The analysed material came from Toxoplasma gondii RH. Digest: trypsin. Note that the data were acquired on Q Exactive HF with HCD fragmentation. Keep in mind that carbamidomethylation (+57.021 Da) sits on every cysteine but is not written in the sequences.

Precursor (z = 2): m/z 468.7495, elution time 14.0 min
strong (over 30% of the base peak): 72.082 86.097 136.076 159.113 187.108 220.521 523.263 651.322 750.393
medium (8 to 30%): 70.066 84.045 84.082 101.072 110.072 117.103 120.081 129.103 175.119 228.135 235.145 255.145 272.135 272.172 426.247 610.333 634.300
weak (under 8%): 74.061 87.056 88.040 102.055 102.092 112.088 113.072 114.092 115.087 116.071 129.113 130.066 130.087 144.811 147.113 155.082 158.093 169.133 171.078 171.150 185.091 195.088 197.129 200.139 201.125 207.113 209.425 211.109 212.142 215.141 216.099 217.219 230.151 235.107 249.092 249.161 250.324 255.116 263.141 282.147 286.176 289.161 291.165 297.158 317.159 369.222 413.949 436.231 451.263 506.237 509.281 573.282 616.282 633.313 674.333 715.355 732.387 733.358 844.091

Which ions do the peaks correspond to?
175.12 y1
289.16 y2
436.23 y3
523.26 y4
651.32 y5
750.39 y6
187.11 b2
286.18 b3
158.09 y1-17
272.14 y2-17
506.24 y4-17
633.31 y5-18
634.30 y5-17
317.16 y5-18(2+)
732.39 y6-18
733.36 y6-17
159.11 a2
200.14 VQ-28 internal
207.11 SF-28 internal
216.10 QS internal
228.14 VQ internal
235.11 SF internal
72.08 imm(V)
84.05 imm(Q-17)
87.06 imm(N)
101.07 imm(Q)
112.09 imm(R-17)
120.08 imm(F)
129.11 imm(R)

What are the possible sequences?
  SVVQSFNR (confidence 99%)

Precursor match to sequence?
The theoretical value, m/z 468.7485, yields a relative error of +2.1 ppm.